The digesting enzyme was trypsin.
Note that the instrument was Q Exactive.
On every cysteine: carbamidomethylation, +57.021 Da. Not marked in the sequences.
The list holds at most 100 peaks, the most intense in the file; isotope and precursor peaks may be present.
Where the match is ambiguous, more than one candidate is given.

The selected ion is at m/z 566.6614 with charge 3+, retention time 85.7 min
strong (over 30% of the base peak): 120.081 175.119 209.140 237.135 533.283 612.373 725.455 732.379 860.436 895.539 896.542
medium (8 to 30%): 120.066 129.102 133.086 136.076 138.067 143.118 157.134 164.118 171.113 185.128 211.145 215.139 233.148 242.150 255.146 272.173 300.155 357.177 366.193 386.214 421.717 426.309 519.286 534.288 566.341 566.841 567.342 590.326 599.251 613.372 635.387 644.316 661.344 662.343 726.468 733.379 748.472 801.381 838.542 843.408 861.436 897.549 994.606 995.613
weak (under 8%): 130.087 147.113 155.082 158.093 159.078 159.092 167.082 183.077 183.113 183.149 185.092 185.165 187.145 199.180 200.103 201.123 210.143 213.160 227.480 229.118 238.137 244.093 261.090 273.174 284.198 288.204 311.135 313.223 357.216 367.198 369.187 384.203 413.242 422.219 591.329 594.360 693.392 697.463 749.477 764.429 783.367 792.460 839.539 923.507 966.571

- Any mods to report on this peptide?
  No, there is none to report.

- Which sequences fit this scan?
  KALIADLLQAQFNPR, probability 0.99

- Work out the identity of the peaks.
    120.08 Imm-F
  158.09 y1-NH3
  175.12 y1
  183.11 b2-NH3
  255.15 y2-NH3
  272.17 y2
  273.17 y2 isotope
  300.16 internal IAD
  313.22 b3
  369.19 y3-NH3
  386.21 y3
  413.24 internal LIAD
  426.31 b4
  533.28 y4
  534.29 y4 isotope
  594.36 b6-H2O
  612.37 b6
  613.37 b6 isotope
  644.32 y5-NH3
  661.34 y5
  662.34 y5 isotope
  697.46 a7
  725.46 b7
  732.38 y6
  733.38 y6 isotope
  838.54 b8
  839.54 b8 isotope
  843.41 y7-NH3
  860.44 y7
  861.44 y7 isotope

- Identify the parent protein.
  RlmI-like PUA domain-containing protein (MXAN_5568, Q1D0W6), residues 129 to 143.

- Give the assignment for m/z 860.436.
  Ion: y7. m/z: 860.436. Corresponds to the last 7 residues (QAQFNPR), charge 1+.

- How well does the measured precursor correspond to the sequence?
  The calculated m/z comes out at 566.6614, for an error of 0.0 ppm.

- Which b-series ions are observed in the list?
  b3, b4, b6, b7 and b8.